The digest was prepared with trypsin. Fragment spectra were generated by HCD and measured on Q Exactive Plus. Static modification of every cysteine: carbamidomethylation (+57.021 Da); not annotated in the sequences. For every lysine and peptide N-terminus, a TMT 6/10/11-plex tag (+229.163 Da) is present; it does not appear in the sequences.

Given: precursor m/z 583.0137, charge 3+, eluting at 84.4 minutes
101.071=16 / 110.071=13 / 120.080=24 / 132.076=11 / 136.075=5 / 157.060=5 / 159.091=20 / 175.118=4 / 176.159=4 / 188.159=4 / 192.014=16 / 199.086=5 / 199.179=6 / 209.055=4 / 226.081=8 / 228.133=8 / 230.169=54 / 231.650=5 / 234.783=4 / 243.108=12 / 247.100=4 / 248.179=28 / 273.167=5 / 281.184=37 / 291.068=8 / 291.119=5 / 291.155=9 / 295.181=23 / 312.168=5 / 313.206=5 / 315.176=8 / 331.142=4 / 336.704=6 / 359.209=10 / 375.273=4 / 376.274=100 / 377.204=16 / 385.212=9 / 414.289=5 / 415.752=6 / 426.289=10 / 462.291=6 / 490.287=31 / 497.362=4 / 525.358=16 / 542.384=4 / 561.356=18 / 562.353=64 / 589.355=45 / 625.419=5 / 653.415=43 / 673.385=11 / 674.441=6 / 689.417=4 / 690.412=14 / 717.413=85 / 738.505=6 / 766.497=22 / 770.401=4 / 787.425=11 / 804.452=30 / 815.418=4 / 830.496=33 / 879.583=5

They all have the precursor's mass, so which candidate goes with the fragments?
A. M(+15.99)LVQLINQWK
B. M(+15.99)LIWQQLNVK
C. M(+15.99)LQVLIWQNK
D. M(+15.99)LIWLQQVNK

Candidate A. A count of matched b and y ions gives 9 for A, 3 for B, 6 for C and 3 for D.

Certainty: 0.99
Interpreted peaks:
101.071 immonium Q
159.091 immonium W
228.133 internal-VQ
230.169 whole tag
243.108 internal-NQ
273.167 y2-NH3++
376.274 y1
377.204 b1
426.289 b2-CH4SO
462.291 a2
490.287 b2
525.358 b3-CH4SO
561.356 a3
562.353 y2
589.355 b3
653.415 b4-CH4SO
673.385 y3-NH3
689.417 a4
690.412 y3
717.413 b4
766.497 b5-CH4SO
787.425 y4-NH3
804.452 y4
830.496 b5
879.583 b6-CH4SO